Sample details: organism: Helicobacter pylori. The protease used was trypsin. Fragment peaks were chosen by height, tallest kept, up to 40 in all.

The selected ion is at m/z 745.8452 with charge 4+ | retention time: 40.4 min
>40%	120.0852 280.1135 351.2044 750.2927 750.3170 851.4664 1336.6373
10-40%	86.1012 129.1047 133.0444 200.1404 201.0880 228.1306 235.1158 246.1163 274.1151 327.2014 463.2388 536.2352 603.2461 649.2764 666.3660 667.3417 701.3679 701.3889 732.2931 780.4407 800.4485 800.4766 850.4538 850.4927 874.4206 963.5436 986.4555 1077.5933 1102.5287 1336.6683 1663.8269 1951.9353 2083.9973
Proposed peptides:
1. (cam)-DTGGSQFFLC(cam)FVDLPHLDGEHTVFGK [outside chance, 35%]
Ions assigned:
m/z 133.0444: Imm-C(cam)
m/z 351.2044: y3
m/z 603.2461: b6
m/z 732.2931: b7-H2O
m/z 750.3170: b7
m/z 1336.6683: y12
m/z 1663.8269: y15
m/z 2083.9973: y18